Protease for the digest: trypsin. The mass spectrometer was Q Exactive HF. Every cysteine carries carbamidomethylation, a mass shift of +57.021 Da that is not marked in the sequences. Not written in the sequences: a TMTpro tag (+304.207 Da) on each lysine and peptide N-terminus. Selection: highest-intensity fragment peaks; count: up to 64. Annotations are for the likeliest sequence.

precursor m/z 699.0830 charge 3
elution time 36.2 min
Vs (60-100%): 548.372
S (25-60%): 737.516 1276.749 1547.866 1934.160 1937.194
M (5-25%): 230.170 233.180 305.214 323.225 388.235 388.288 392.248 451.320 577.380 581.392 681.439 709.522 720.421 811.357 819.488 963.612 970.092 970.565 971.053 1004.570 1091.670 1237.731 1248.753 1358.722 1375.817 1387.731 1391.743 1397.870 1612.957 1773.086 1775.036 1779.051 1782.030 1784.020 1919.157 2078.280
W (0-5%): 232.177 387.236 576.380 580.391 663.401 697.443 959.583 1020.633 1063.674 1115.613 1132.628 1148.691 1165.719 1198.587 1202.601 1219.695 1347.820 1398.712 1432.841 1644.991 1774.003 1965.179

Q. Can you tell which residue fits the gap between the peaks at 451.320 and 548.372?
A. A residue mass of 97.053, that of proline (P), matches the observed gap of 97.052.

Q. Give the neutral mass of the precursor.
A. Neutral mass = 3 × (m/z − 1.00728) = 2094.227 Da.

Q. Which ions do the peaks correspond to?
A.
305.214,tag ion
451.320,y1
548.372,y2
663.401,y3
709.522,a1
720.421,y4
737.516,b1
819.488,y5
963.612,b3
1004.570,y7
1020.633,b4
1063.674,a5
1091.670,b5
1132.628,y9
1148.691,b6
1248.753,a7
1276.749,b7
1347.820,a8
1358.722,y11
1375.817,b8
1432.841,b9
1547.866,b10

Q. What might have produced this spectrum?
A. KPEGAGQVGDPK (firm)